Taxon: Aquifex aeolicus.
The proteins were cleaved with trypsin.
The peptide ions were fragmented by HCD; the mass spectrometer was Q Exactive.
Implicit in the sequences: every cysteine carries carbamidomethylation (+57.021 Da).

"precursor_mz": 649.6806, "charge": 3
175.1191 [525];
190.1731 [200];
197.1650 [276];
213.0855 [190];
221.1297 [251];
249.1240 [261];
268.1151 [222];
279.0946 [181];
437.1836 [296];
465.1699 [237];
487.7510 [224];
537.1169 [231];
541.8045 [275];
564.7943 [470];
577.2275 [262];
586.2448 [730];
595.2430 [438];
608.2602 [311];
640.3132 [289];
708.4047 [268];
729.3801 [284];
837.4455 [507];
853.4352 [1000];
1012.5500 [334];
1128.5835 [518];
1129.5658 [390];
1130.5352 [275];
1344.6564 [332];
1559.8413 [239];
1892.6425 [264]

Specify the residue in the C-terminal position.
Residue: arginine (R).

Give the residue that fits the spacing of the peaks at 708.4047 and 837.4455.
The difference is 129.0408, which corresponds to glutamate (E), residue mass 129.0426.

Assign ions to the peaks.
{"175.1191": "y_1", "221.1297": "internal-TF-CO", "249.1240": "internal-TF", "487.7510": "y_8++", "564.7943": "y_10++", "708.4047": "y_6", "729.3801": "b_13++", "837.4455": "y_7", "853.4352": "y_15++", "1128.5835": "y_10", "1344.6564": "y_12"}

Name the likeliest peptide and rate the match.
KITFLDTPGHEAFTTLR
ID confidence: 99%

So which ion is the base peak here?
The ion y_15++ gives the peak at m/z 853.4352; it corresponds to the last 15 residues (TFLDTPGHEAFTTLR), charge 2+.

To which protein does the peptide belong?
Translation initiation factor IF-2 (infB, O67825), residues 357 to 373.

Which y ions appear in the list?
y1, y6, y7, y8, y10, y12 and y15.